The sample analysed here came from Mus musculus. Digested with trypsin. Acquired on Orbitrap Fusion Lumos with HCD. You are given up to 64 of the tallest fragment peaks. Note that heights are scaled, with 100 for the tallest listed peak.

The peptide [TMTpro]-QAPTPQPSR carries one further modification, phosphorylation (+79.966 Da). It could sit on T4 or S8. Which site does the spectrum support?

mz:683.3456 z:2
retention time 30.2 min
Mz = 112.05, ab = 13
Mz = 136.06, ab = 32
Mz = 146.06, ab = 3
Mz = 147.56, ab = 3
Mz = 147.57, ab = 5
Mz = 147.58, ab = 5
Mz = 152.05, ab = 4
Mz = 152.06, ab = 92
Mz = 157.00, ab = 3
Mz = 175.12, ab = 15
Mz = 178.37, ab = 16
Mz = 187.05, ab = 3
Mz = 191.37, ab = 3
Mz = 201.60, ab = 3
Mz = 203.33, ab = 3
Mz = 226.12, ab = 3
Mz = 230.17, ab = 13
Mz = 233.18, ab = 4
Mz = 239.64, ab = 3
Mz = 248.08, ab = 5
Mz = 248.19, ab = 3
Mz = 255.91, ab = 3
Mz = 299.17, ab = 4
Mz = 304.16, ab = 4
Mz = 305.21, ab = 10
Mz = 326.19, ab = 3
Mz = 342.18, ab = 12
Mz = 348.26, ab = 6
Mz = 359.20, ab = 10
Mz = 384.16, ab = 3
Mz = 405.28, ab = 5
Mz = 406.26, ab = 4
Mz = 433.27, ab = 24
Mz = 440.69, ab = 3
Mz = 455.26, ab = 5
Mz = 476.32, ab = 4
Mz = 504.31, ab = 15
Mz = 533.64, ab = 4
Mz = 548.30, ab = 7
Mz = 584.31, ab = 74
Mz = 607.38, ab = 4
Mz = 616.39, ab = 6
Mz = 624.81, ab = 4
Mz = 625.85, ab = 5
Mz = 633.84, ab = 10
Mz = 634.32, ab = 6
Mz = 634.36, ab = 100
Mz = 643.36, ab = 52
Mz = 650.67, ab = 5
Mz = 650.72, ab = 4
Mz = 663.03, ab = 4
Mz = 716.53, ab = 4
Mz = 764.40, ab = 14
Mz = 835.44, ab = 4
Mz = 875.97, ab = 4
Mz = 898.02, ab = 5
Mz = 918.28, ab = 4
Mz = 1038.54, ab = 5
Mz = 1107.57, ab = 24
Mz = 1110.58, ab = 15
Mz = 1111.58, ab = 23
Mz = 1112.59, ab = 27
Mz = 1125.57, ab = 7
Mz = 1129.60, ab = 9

T4 carries the modification: [TMTpro]-QAPT[Phospho]PQPSR. The fragment evidence, y3 at 359.20 and y5 at 584.31, agrees with T4 but not with S8.

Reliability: 98%
Assignments: 175.12 y1, 305.21 intact tag, 342.18 y3-NH3, 359.20 y3, 405.28 a1, 433.27 b1, 476.32 a2, 504.31 b2, 584.31 y5, 634.36 prec-H3PO4^2, 764.40 y7-H3PO4, 835.44 y8-H3PO4